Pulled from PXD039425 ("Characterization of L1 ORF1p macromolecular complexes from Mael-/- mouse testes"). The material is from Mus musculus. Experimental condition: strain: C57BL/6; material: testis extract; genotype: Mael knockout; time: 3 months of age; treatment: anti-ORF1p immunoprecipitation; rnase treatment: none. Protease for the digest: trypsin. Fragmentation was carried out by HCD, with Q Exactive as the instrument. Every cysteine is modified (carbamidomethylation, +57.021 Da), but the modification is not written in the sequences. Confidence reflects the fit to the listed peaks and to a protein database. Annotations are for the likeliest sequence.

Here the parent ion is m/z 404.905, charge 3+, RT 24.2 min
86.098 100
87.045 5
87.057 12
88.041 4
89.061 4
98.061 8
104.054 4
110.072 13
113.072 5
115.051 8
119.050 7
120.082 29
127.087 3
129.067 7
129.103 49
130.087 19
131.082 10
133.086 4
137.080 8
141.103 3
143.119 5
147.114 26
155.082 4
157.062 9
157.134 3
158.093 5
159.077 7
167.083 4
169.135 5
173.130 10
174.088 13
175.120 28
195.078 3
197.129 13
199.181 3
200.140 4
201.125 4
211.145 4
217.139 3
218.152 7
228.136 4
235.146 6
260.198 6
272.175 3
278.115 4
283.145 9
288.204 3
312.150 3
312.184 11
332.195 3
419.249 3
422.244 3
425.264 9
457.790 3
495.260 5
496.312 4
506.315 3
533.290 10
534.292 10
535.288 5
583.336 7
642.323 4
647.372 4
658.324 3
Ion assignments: y1 +K 147.114, y2 +L 260.198, y8^2+ 457.790, y9^2+ +P 506.315, y1-H2O 129.103, y1-NH3 130.087, a1 87.057, a2 174.088, immonium L/I 86.098
Proposed sequence: NSPGEKINLLK (very likely, 90%)
Modified residues: none
Chemical formula: C53H93N15O17
Calculated mass: 1211.6874 Da
Explained intensity: 39%
From protein: Interferon-inducible double-stranded RNA-dependent protein kinase activator A (Prkra, Q9WTX2)
Residues: 220-230
Species: Mus musculus
Precursor neutral mass: 1211.693 Da